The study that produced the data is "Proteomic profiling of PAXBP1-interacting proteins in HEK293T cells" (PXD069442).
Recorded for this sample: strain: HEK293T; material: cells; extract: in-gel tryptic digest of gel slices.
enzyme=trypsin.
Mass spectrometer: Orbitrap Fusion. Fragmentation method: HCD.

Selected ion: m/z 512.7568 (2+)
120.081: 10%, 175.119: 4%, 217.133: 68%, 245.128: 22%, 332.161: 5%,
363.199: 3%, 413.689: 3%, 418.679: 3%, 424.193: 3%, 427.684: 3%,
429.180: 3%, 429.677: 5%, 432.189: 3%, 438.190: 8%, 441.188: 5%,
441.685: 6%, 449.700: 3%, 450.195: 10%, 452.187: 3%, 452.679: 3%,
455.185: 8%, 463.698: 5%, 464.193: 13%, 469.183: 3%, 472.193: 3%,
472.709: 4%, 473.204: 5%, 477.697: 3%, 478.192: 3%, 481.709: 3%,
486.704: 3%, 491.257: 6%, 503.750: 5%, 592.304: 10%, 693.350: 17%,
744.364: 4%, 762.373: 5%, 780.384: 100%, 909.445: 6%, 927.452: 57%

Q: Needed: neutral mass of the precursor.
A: The expression (m/z − 1.00728) × 2 evaluates to 1023.499 Da.

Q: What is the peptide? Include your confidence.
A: PFSTTQTSR
Estimated probability: 99%

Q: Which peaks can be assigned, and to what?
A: 175.12 = y1 | 363.20 = y3 | 491.26 = y4 | 592.30 = y5 | 693.35 = y6 | 780.38 = y7 | 927.45 = y8 | 245.13 = b2 | 332.16 = b3 | 762.37 = y7-H2O | 909.45 = y8-H2O | 217.13 = a2 | 503.75 = parent-H2O^2 | 120.08 = immonium F

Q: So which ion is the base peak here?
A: m/z 780.384 represents y7, namely the last 7 residues (STTQTSR), charge 1+.

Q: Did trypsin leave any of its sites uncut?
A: Zero.

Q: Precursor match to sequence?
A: The m/z should be 512.7565 in theory, so the error is +0.5 ppm.

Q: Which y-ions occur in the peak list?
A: y1, y3, y4, y5, y6, y7 and y8.